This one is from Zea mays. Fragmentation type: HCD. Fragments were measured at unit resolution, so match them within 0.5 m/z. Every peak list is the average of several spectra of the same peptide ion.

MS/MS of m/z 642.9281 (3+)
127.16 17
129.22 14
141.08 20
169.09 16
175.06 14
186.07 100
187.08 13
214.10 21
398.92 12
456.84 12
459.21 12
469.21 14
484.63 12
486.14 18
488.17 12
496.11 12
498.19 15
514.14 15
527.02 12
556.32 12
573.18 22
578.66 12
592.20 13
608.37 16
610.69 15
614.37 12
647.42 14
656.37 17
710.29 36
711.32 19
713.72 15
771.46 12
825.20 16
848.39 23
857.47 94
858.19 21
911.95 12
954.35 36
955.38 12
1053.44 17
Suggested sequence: NVGDDDEEVEDHSSHSR (confidence 0.99)
PTMs: none | Monoisotopic mass: 1925.7624 Da | Bonds covered: 12 of 16
Peak identities: 186.07: a2; 857.47: y15 2+; 710.29: y6; 954.35: y8; 848.39: y15-H2O 2+; 573.18: y5; 214.10: b2; 711.32: y6 isotope; 486.14: y4; 656.37: y11 2+; 1053.44: y9; 825.20: y7; 713.72: y12 2+; 175.06: y1; 647.42: y11-H2O 2+; 592.20: y10 2+; 771.46: y13 2+; 955.38: y8 isotope